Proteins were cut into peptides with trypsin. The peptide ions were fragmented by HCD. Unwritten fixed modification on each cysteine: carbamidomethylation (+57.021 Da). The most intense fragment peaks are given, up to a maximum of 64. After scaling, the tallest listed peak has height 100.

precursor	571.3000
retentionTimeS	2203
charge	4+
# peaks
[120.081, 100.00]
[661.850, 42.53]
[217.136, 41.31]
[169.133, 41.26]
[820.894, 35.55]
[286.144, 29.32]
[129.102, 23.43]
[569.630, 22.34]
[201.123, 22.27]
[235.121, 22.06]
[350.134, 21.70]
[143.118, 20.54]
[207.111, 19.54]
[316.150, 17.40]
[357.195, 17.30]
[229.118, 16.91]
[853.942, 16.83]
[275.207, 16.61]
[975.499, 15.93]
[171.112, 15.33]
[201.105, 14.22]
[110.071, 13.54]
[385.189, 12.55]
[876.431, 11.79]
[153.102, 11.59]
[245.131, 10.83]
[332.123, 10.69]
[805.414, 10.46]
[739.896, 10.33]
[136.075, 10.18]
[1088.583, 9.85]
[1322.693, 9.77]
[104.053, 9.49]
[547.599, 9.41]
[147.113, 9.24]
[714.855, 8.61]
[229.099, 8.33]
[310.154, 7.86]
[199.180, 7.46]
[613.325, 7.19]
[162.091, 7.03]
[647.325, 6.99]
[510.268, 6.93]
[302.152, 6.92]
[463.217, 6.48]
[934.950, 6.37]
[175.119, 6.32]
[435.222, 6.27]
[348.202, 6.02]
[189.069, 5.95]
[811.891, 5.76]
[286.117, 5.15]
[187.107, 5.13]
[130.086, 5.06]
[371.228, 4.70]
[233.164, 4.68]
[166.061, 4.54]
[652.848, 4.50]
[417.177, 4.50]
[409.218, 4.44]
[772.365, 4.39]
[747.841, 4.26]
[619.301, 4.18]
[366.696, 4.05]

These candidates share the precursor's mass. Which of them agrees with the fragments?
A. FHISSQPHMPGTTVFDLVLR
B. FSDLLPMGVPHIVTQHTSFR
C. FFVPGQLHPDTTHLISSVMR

Answer: B
For the b and y ions, the match counts are 1 for A, 16 for B and 1 for C.

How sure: 0.99
Peak assignments: 104.053 immonium M; 110.071 immonium H; 120.081 immonium F; 175.119 y1; 189.069 MG internal; 201.105 PM-CO internal; 201.123 VT internal; 207.111 a2; 229.099 PM internal; 229.118 DL internal; 316.150 SDL internal; 332.123 b3-H2O; 348.202 PHI internal; 350.134 b3; 385.189 PMGV internal; 409.218 y3; 435.222 a4; 463.217 b4; 510.268 y4; 569.630 y15³⁺; 613.325 y10²⁺; 619.301 PMGVPH internal; 647.325 y5; 652.848 y11-H2O²⁺; 661.850 y11²⁺; 739.896 y13²⁺; 805.414 y14²⁺; 853.942 y15²⁺; 876.431 y7; 975.499 y8; 1088.583 y9; 1322.693 y11